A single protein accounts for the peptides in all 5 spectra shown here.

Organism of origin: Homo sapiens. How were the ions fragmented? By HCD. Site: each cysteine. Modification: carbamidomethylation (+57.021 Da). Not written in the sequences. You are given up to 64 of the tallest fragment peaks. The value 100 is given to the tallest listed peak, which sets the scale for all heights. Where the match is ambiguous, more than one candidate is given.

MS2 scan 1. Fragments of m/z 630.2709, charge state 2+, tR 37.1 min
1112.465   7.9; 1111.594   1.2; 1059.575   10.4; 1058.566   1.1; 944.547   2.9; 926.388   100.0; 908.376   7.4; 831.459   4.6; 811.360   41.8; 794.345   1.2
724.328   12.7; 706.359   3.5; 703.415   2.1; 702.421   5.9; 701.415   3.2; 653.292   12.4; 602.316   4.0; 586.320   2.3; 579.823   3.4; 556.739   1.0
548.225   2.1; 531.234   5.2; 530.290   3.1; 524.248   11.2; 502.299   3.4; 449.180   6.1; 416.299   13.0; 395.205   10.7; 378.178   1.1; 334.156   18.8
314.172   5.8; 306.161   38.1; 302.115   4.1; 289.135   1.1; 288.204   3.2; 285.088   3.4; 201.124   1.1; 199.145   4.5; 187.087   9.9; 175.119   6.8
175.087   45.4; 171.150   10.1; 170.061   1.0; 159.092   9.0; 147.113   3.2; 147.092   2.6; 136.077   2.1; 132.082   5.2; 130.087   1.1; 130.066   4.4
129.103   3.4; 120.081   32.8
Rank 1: FWDSAEEGYR (confidence 99%)
Assignments:
1112.465   7.9 [y9]; 1111.594   1.2 [unknown]; 1059.575   10.4 [unknown]; 1058.566   1.1 [unknown]; 944.547   2.9 [unknown]; 926.388   100.0 [y8]; 908.376   7.4 [y8-H2O]; 831.459   4.6 [unknown]; 811.360   41.8 [y7]; 794.345   1.2 [unknown]
724.328   12.7 [y6]; 706.359   3.5 [unknown]; 703.415   2.1 [unknown]; 702.421   5.9 [unknown]; 701.415   3.2 [unknown]; 653.292   12.4 [y5]; 602.316   4.0 [unknown]; 586.320   2.3 [unknown]; 579.823   3.4 [unknown]; 556.739   1.0 [y9^2+]
548.225   2.1 [y9-NH3^2+]; 531.234   5.2 [unknown]; 530.290   3.1 [unknown]; 524.248   11.2 [y4]; 502.299   3.4 [unknown]; 449.180   6.1 [b3]; 416.299   13.0 [unknown]; 395.205   10.7 [y3]; 378.178   1.1 [y3-NH3]; 334.156   18.8 [b2]
314.172   5.8 [unknown]; 306.161   38.1 [a2]; 302.115   4.1 [internal WD]; 289.135   1.1 [unknown]; 288.204   3.2 [unknown]; 285.088   3.4 [unknown]; 201.124   1.1 [unknown]; 199.145   4.5 [unknown]; 187.087   9.9 [unknown]; 175.119   6.8 [y1]
175.087   45.4 [unknown]; 171.150   10.1 [unknown]; 170.061   1.0 [unknown]; 159.092   9.0 [W immonium]; 147.113   3.2 [unknown]; 147.092   2.6 [unknown]; 136.077   2.1 [Y immonium]; 132.082   5.2 [unknown]; 130.087   1.1 [unknown]; 130.066   4.4 [unknown]
129.103   3.4 [unknown]; 120.081   32.8 [F immonium]

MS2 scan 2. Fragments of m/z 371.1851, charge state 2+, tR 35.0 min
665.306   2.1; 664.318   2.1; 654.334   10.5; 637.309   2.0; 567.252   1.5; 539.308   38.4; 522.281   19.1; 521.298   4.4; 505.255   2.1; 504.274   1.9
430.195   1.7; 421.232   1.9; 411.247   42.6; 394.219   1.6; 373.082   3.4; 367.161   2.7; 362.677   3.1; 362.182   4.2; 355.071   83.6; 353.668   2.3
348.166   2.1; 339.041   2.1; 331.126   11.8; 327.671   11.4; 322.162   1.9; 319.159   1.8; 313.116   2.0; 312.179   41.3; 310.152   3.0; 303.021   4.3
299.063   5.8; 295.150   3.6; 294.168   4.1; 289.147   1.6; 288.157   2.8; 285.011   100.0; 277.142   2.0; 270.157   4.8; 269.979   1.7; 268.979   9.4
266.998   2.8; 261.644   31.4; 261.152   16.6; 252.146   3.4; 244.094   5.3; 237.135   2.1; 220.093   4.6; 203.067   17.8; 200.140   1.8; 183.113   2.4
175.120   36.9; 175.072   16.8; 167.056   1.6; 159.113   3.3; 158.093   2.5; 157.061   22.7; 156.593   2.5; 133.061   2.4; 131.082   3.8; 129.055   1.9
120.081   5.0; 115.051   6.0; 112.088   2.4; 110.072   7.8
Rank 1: SDQVHR (confidence 99%)
Assignments:
665.306   2.1 [unknown]; 664.318   2.1 [unknown]; 654.334   10.5 [y5]; 637.309   2.0 [y5-NH3]; 567.252   1.5 [b5]; 539.308   38.4 [y4]; 522.281   19.1 [y4-NH3]; 521.298   4.4 [y4-H2O]; 505.255   2.1 [unknown]; 504.274   1.9 [unknown]
430.195   1.7 [b4]; 421.232   1.9 [unknown]; 411.247   42.6 [y3]; 394.219   1.6 [y3-NH3]; 373.082   3.4 [unknown]; 367.161   2.7 [unknown]; 362.677   3.1 [precursor-NH3^2+]; 362.182   4.2 [precursor-H2O^2+]; 355.071   83.6 [unknown]; 353.668   2.3 [unknown]
348.166   2.1 [unknown]; 339.041   2.1 [unknown]; 331.126   11.8 [b3]; 327.671   11.4 [y5^2+]; 322.162   1.9 [unknown]; 319.159   1.8 [y5-NH3^2+]; 313.116   2.0 [b3-H2O]; 312.179   41.3 [y2]; 310.152   3.0 [unknown]; 303.021   4.3 [unknown]
299.063   5.8 [unknown]; 295.150   3.6 [y2-NH3]; 294.168   4.1 [y2-H2O]; 289.147   1.6 [unknown]; 288.157   2.8 [unknown]; 285.011   100.0 [unknown]; 277.142   2.0 [unknown]; 270.157   4.8 [y4^2+]; 269.979   1.7 [unknown]; 268.979   9.4 [unknown]
266.998   2.8 [unknown]; 261.644   31.4 [y4-NH3^2+]; 261.152   16.6 [unknown]; 252.146   3.4 [unknown]; 244.094   5.3 [internal DQ]; 237.135   2.1 [internal VH]; 220.093   4.6 [unknown]; 203.067   17.8 [b2]; 200.140   1.8 [unknown]; 183.113   2.4 [unknown]
175.120   36.9 [y1]; 175.072   16.8 [a2]; 167.056   1.6 [unknown]; 159.113   3.3 [unknown]; 158.093   2.5 [y1-NH3]; 157.061   22.7 [unknown]; 156.593   2.5 [unknown]; 133.061   2.4 [unknown]; 131.082   3.8 [unknown]; 129.055   1.9 [unknown]
120.081   5.0 [unknown]; 115.051   6.0 [unknown]; 112.088   2.4 [R-NH3 immonium]; 110.072   7.8 [H immonium]

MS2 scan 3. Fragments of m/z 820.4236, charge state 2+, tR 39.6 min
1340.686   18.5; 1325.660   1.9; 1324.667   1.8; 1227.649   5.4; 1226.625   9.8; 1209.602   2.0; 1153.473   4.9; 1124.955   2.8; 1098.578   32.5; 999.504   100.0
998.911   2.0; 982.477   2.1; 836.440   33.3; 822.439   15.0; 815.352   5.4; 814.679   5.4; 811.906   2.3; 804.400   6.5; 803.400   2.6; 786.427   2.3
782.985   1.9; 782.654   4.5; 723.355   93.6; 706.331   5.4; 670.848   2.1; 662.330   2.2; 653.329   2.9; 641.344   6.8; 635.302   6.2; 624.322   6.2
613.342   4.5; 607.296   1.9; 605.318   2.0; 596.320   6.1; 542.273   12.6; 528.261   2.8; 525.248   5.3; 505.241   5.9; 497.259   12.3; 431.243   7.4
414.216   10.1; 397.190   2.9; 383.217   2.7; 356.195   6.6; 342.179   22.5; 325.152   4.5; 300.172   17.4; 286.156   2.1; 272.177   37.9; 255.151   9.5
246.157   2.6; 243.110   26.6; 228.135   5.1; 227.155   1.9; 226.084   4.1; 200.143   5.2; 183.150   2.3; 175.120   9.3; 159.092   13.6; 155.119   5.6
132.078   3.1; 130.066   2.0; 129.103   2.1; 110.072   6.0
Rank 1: WINQVYLPENHAR (confidence 99%)
Assignments:
1340.686   18.5 [y11]; 1325.660   1.9 [unknown]; 1324.667   1.8 [unknown]; 1227.649   5.4 [unknown]; 1226.625   9.8 [y10]; 1209.602   2.0 [y10-NH3]; 1153.473   4.9 [unknown]; 1124.955   2.8 [unknown]; 1098.578   32.5 [y9]; 999.504   100.0 [y8]
998.911   2.0 [unknown]; 982.477   2.1 [y8-NH3]; 836.440   33.3 [y7]; 822.439   15.0 [unknown]; 815.352   5.4 [unknown]; 814.679   5.4 [unknown]; 811.906   2.3 [precursor-NH3^2+]; 804.400   6.5 [b6]; 803.400   2.6 [unknown]; 786.427   2.3 [unknown]
782.985   1.9 [unknown]; 782.654   4.5 [unknown]; 723.355   93.6 [y6]; 706.331   5.4 [y6-NH3]; 670.848   2.1 [y11^2+]; 662.330   2.2 [y11-NH3^2+]; 653.329   2.9 [unknown]; 641.344   6.8 [b5]; 635.302   6.2 [unknown]; 624.322   6.2 [b5-NH3]
613.342   4.5 [unknown]; 607.296   1.9 [unknown]; 605.318   2.0 [unknown]; 596.320   6.1 [unknown]; 542.273   12.6 [b4]; 528.261   2.8 [unknown]; 525.248   5.3 [b4-NH3]; 505.241   5.9 [internal NQVY]; 497.259   12.3 [y4]; 431.243   7.4 [unknown]
414.216   10.1 [b3]; 397.190   2.9 [b3-NH3]; 383.217   2.7 [y3]; 356.195   6.6 [internal INQ]; 342.179   22.5 [internal NQV]; 325.152   4.5 [unknown]; 300.172   17.4 [b2]; 286.156   2.1 [unknown]; 272.177   37.9 [a2]; 255.151   9.5 [unknown]
246.157   2.6 [y2]; 243.110   26.6 [internal NQ]; 228.135   5.1 [internal IN]; 227.155   1.9 [unknown]; 226.084   4.1 [unknown]; 200.143   5.2 [unknown]; 183.150   2.3 [unknown]; 175.120   9.3 [y1]; 159.092   13.6 [W immonium]; 155.119   5.6 [unknown]
132.078   3.1 [unknown]; 130.066   2.0 [unknown]; 129.103   2.1 [unknown]; 110.072   6.0 [H immonium]

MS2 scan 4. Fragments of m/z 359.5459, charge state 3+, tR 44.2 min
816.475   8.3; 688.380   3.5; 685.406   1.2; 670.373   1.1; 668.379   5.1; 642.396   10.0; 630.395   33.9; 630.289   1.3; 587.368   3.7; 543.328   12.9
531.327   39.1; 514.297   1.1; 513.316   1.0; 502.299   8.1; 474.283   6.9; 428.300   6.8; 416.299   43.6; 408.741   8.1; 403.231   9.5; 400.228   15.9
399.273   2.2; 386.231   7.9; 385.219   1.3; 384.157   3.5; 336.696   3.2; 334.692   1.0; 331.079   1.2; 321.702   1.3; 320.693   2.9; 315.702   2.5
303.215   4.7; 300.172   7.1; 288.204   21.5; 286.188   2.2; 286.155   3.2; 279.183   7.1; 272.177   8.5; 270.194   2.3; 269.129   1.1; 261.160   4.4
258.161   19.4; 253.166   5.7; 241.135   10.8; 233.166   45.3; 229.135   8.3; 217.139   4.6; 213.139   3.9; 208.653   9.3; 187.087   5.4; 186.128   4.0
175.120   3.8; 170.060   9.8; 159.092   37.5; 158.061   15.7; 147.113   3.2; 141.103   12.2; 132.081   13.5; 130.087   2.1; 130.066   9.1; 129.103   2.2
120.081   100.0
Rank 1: FIWVDLRK (confidence 90%)
Assignments:
816.475   8.3 [y6]; 688.380   3.5 [unknown]; 685.406   1.2 [unknown]; 670.373   1.1 [unknown]; 668.379   5.1 [unknown]; 642.396   10.0 [unknown]; 630.395   33.9 [y5]; 630.289   1.3 [unknown]; 587.368   3.7 [unknown]; 543.328   12.9 [unknown]
531.327   39.1 [y4]; 514.297   1.1 [y4-NH3]; 513.316   1.0 [y4-H2O]; 502.299   8.1 [unknown]; 474.283   6.9 [unknown]; 428.300   6.8 [unknown]; 416.299   43.6 [y3]; 408.741   8.1 [y6^2+]; 403.231   9.5 [unknown]; 400.228   15.9 [y6-NH3^2+]
399.273   2.2 [y3-NH3]; 386.231   7.9 [unknown]; 385.219   1.3 [internal DLR]; 384.157   3.5 [unknown]; 336.696   3.2 [unknown]; 334.692   1.0 [unknown]; 331.079   1.2 [unknown]; 321.702   1.3 [unknown]; 320.693   2.9 [unknown]; 315.702   2.5 [y5^2+]
303.215   4.7 [y2]; 300.172   7.1 [internal IW]; 288.204   21.5 [unknown]; 286.188   2.2 [y2-NH3]; 286.155   3.2 [internal WV]; 279.183   7.1 [unknown]; 272.177   8.5 [internal IW-CO]; 270.194   2.3 [internal LR]; 269.129   1.1 [unknown]; 261.160   4.4 [b2]
258.161   19.4 [internal WV-CO]; 253.166   5.7 [unknown]; 241.135   10.8 [unknown]; 233.166   45.3 [a2]; 229.135   8.3 [unknown]; 217.139   4.6 [unknown]; 213.139   3.9 [unknown]; 208.653   9.3 [y3^2+]; 187.087   5.4 [unknown]; 186.128   4.0 [unknown]
175.120   3.8 [unknown]; 170.060   9.8 [unknown]; 159.092   37.5 [W immonium]; 158.061   15.7 [unknown]; 147.113   3.2 [y1]; 141.103   12.2 [unknown]; 132.081   13.5 [unknown]; 130.087   2.1 [y1-NH3]; 130.066   9.1 [unknown]; 129.103   2.2 [y1-H2O]
120.081   100.0 [F immonium]

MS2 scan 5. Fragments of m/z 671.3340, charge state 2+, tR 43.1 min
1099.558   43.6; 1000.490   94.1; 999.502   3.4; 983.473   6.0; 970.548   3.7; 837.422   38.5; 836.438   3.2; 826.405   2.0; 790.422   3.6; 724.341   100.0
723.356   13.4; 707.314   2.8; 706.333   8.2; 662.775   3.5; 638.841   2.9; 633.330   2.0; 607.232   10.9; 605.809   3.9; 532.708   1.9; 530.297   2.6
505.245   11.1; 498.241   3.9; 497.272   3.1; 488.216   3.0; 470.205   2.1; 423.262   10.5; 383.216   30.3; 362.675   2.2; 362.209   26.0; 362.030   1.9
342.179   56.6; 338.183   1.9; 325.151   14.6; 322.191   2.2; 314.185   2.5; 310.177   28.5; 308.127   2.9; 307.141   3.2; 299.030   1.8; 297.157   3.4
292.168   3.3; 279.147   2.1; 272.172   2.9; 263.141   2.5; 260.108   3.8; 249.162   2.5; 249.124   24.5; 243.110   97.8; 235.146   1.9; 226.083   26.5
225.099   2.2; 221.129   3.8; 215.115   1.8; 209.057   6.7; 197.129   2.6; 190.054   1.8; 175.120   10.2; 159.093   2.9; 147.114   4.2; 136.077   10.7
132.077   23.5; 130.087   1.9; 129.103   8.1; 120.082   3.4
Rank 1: NQVYLPEN(deam)HAR (confidence 99%)
Assignments:
1099.558   43.6 [y9]; 1000.490   94.1 [y8]; 999.502   3.4 [unknown]; 983.473   6.0 [unknown]; 970.548   3.7 [unknown]; 837.422   38.5 [y7]; 836.438   3.2 [unknown]; 826.405   2.0 [unknown]; 790.422   3.6 [unknown]; 724.341   100.0 [y6]
723.356   13.4 [unknown]; 707.314   2.8 [y6-NH3]; 706.333   8.2 [y6-H2O]; 662.775   3.5 [unknown]; 638.841   2.9 [unknown]; 633.330   2.0 [unknown]; 607.232   10.9 [unknown]; 605.809   3.9 [unknown]; 532.708   1.9 [unknown]; 530.297   2.6 [unknown]
505.245   11.1 [b4]; 498.241   3.9 [y4]; 497.272   3.1 [unknown]; 488.216   3.0 [b4-NH3]; 470.205   2.1 [unknown]; 423.262   10.5 [unknown]; 383.216   30.3 [y3]; 362.675   2.2 [y6^2+]; 362.209   26.0 [unknown]; 362.030   1.9 [unknown]
342.179   56.6 [b3]; 338.183   1.9 [unknown]; 325.151   14.6 [b3-NH3]; 322.191   2.2 [unknown]; 314.185   2.5 [a3]; 310.177   28.5 [unknown]; 308.127   2.9 [unknown]; 307.141   3.2 [unknown]; 299.030   1.8 [unknown]; 297.157   3.4 [unknown]
292.168   3.3 [unknown]; 279.147   2.1 [unknown]; 272.172   2.9 [unknown]; 263.141   2.5 [internal VY]; 260.108   3.8 [unknown]; 249.162   2.5 [unknown]; 249.124   24.5 [unknown]; 243.110   97.8 [b2]; 235.146   1.9 [internal VY-CO]; 226.083   26.5 [b2-NH3]
225.099   2.2 [b2-H2O]; 221.129   3.8 [unknown]; 215.115   1.8 [a2]; 209.057   6.7 [unknown]; 197.129   2.6 [unknown]; 190.054   1.8 [unknown]; 175.120   10.2 [y1]; 159.093   2.9 [unknown]; 147.114   4.2 [unknown]; 136.077   10.7 [Y immonium]
132.077   23.5 [unknown]; 130.087   1.9 [unknown]; 129.103   8.1 [unknown]; 120.082   3.4 [unknown]

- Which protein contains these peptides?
  1-aminocyclopropane-1-carboxylate synthase-like protein 1 (ACCS, Q96QU6).

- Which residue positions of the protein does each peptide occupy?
  FWDSAEEGYR (73-82), WINQVYLPENHAR (372-384), NQVYLPENHAR (374-384), FIWVDLRK (411-418), SDQVHR (461-466).

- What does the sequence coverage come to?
  37 out of 501 residues (7%).